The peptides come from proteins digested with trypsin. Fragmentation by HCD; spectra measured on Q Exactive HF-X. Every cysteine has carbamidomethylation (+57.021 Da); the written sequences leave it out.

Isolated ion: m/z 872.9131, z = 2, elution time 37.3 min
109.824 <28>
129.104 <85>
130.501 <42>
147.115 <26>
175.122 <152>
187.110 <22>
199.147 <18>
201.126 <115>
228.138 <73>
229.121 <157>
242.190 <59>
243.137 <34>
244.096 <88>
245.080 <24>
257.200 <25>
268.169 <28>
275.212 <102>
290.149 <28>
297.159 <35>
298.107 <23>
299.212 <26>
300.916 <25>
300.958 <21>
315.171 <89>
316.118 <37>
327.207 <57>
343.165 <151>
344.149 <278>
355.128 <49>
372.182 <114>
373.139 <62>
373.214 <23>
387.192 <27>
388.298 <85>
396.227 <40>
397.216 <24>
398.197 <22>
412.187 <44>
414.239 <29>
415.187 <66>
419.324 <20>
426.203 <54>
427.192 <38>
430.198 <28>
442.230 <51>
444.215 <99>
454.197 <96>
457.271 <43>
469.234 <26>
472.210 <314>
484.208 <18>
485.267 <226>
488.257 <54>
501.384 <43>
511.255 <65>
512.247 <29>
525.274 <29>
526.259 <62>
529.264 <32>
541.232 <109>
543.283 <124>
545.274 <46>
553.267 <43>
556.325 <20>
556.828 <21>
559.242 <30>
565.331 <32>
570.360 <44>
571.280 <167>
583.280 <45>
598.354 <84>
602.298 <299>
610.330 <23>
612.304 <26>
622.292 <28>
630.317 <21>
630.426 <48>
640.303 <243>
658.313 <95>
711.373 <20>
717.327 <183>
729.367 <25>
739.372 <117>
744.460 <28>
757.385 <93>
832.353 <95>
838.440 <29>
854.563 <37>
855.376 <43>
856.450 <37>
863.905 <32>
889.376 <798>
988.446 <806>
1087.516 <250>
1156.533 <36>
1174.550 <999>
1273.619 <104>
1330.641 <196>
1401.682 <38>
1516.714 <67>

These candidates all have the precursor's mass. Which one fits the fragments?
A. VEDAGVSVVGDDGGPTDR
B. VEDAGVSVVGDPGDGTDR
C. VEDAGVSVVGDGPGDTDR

Option A: VEDAGVSVVGDDGGPTDR. b and y ions matched: 22 for A, 20 for B and 20 for C.

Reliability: 99%
Identified fragments: 175.122 -> y1, 187.110 -> internal-VS, 199.147 -> internal-VV, 201.126 -> a2, 228.138 -> internal-AGV, 229.121 -> b2, 244.096 -> internal-DAG, 245.080 -> internal-ED, 290.149 -> y2, 298.107 -> internal-EDA-H2O, 315.171 -> internal-AGVS, 316.118 -> internal-EDA, 343.165 -> internal-DAGV, 344.149 -> b3, 373.139 -> internal-EDAG, 387.192 -> a4, 415.187 -> b4, 444.215 -> a5, 454.197 -> b5-H2O, 472.210 -> b5, 488.257 -> y4, 543.283 -> a6, 545.274 -> y5, 553.267 -> b6-H2O, 571.280 -> b6, 602.298 -> y6, 630.317 -> a7, 640.303 -> b7-H2O, 658.313 -> b7, 717.327 -> y7, 739.372 -> b8-H2O, 757.385 -> b8, 832.353 -> y8, 838.440 -> b9-H2O, 856.450 -> b9, 863.905 -> precursor-H2O 2+, 889.376 -> y9, 988.446 -> y10, 1087.516 -> y11, 1156.533 -> y12-H2O, 1174.550 -> y12, 1273.619 -> y13, 1330.641 -> y14, 1401.682 -> y15, 1516.714 -> y16